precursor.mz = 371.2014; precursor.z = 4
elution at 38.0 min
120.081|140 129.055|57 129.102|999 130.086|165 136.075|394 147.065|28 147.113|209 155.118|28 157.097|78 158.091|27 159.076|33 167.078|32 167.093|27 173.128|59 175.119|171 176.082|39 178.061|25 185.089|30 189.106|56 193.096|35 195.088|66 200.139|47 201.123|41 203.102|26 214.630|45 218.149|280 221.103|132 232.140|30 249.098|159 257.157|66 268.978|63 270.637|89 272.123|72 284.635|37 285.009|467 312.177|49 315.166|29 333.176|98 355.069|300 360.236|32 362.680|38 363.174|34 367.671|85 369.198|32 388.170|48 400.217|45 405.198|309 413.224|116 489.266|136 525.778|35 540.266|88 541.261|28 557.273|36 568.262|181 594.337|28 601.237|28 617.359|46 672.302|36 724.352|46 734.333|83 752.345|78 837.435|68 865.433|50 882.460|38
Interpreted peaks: 129.102 -> y1-18, 136.075 -> imm(Y), 405.198 -> b3, 218.149 -> y2, 147.113 -> y1, 568.262 -> b4, 130.086 -> y1-17, 249.098 -> b2, 489.266 -> y5, 221.103 -> a2, 333.176 -> y3, 540.266 -> a4, 367.671 -> b6-18^2+, 734.333 -> b6-18, 752.345 -> b6, 157.097 -> int GV, 272.123 -> int GVD, 837.435 -> a7, 865.433 -> b7, 388.170 -> b3-17, 200.139 -> y2-18, 617.359 -> y6, 724.352 -> a6, 400.217 -> int KGVD, 201.123 -> y2-17, 284.635 -> b4^2+, 525.778 -> b9^2+, 315.166 -> y3-18, 167.093 -> y3^2+, 203.102 -> b3^2+
Best hit: (-17.03)-QHRYPSLKGVDAK
Estimated confidence: high, 99%
Modifications: cyclisation to pyroglutamate on the N-terminus
Formula: C66H104N20O19
Monoisotopic mass: 1480.7787 Da
Precursor mass error: -1.5 ppm
Explained intensity: 63%
Bond coverage: 10 of 12
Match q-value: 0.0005
Measured neutral mass: 1480.776 Da
Order taken from the database: Q1-H2, P5-S6

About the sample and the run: Enzyme used for proteolysis: trypsin. Instrument: Q Exactive; fragmentation: HCD.